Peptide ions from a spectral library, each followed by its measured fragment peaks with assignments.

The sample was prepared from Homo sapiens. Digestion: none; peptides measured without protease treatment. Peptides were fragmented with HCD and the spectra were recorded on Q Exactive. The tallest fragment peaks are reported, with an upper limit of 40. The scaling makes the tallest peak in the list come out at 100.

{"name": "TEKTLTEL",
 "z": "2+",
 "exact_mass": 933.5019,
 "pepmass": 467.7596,
 "mz_values": [70.066, 72.081, 74.061, 84.045, 84.081, 86.097, 89.060, 101.071, 102.055, 104.071, 110.072, 120.081, 122.081, 129.102, 132.102, 133.086, 136.076, 159.077, 187.072, 197.129, 201.124, 203.103, 215.139, 217.082, 219.134, 231.097, 243.134, 449.236, 461.292, 489.655, 517.997, 555.314, 573.325, 656.363, 674.371, 688.361, 704.418, 716.356, 785.399, 803.406],
 "intensity_values": [22, 21, 23, 12, 16, 100, 10, 5, 18, 8, 7, 10, 11, 21, 60, 9, 13, 7, 6, 7, 5, 20, 5, 6, 14, 17, 25, 37, 6, 8, 5, 8, 11, 7, 7, 5, 13, 6, 7, 11],
 "annotation": ["", "", "a1", "imm(E-H2O)", "imm(K-NH3)", "imm(L/I)", "", "", "imm(E)", "", "", "", "", "", "y1", "", "", "", "", "int TL-H2O", "", "a2", "int TL", "", "", "b2", "y2-H2O", "", "", "", "", "b5-H2O", "b5", "b6-H2O", "b6", "", "y6", "", "b7-H2O", "b7"]}
Probability: 0.99